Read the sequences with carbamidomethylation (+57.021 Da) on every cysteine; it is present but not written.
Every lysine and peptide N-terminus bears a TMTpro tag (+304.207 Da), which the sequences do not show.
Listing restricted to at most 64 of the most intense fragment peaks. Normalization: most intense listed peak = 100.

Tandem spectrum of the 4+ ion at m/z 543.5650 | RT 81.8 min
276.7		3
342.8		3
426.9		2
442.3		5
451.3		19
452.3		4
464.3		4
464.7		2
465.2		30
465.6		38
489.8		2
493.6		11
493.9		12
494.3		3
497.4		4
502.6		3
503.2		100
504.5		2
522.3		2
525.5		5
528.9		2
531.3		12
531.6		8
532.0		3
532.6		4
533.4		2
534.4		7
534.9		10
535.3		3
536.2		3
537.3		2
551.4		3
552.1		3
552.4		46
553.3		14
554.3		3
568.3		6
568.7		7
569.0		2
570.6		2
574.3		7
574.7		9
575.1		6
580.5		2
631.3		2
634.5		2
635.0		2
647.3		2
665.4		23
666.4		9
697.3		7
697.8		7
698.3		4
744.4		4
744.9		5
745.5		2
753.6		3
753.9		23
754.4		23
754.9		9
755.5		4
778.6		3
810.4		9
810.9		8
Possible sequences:
- HLENELTHDIITK, firm, 99%
Modified residues: only the fixed ones
Intensity explained: 51%
Bond coverage: 5 of 12
Order taken from the database: L2-D9
Ion assignments:
442.3 → b1
451.3 → y1
452.3 → y1 M+1
465.6 → b9^3
503.2 → b10^3
552.4 → y2
553.3 → y2 M+1
574.7 → b12^3
665.4 → y3
753.9 → b10^2
778.6 → y4
810.4 → b11^2

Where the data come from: Sample organism: Macaca mulatta. The protein sample was treated with trypsin for digestion. The measurements were made on Orbitrap Fusion. Fragment m/z values are accurate only to about 0.5.